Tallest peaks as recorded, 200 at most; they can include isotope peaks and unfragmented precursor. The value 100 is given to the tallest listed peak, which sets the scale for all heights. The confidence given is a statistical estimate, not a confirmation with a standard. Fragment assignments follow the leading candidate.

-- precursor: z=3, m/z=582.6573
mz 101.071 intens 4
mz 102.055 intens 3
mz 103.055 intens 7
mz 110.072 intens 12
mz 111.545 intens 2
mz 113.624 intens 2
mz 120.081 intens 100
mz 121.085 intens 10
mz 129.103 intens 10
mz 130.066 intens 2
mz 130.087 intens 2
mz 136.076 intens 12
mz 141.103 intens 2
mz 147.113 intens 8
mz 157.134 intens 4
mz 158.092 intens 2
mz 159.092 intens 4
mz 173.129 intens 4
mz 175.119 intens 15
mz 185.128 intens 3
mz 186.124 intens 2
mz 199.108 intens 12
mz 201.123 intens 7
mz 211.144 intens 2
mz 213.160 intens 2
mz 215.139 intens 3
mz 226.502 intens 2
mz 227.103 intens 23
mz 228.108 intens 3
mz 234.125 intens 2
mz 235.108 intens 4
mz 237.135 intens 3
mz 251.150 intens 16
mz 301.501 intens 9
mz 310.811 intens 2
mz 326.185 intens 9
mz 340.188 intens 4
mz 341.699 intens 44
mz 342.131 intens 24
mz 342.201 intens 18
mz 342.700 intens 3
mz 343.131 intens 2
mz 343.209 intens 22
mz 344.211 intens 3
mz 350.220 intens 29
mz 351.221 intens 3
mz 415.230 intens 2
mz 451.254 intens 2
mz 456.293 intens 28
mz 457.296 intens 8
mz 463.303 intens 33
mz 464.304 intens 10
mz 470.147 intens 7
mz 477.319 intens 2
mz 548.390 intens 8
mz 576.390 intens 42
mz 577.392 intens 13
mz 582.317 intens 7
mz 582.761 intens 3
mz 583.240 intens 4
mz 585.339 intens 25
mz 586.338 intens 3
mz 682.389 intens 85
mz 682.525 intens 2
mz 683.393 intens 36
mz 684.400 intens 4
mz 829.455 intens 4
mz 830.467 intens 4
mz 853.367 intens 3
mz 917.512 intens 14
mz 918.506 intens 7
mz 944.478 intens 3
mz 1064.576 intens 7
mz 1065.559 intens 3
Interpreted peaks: y1 +R (175.119), y3 +PA (343.209), y4 +L (456.293), y5 +E (585.339), y6 +P (682.389), y6²⁺ (341.699), y7 +F (829.455), y7²⁺ (415.230), y8 +D (944.478), b2 +IH (251.150), b3 +V (350.220), b4 +L (463.303), b5 +L (576.390), b8 +PED (917.512), b9 +F (1064.576), y1-NH3 (158.092), y3-NH3 (326.185), a5 (548.390), int(PE-CO) (199.108), int(LP) (211.144), int(VL) (213.160), int(PE) (227.103), int(HV) (237.135), int(LPE) (340.188), int(PED) (342.131), immonium E (102.055), immonium H (110.072), immonium F (120.081), immonium F isotope (121.085), int(PE) isotope (228.108), y6²⁺ isotope (342.201), y6²⁺ 2nd isotope (342.700), int(PED) isotope (343.131), y3 isotope (344.211), b3 isotope (351.221), y4 isotope (457.296), b4 isotope (464.304), b5 isotope (577.392), y5 isotope (586.338), y6 isotope (683.393), y6 2nd isotope (684.400)
Potential peptides:
#1 IHVLLPEDFPELPAR [99%]
Elemental formula: C82H128N20O22; Calculated monoisotopic mass: 1744.9512 Da; Explained intensity: 83%; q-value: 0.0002; Protein match: RING-type E3 ubiquitin transferase (TTC3, F1P0T0); Position in protein: 1953-1967; Organism: Gallus gallus; Order taken from the database: I1-H2, P6-E7, P13-A14

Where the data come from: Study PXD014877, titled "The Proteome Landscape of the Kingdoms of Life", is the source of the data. Sample details: organism: Gallus gallus; fraction: high-pH fraction 7. The protein sample was treated with trypsin for digestion. Acquisition: HCD on Q Exactive.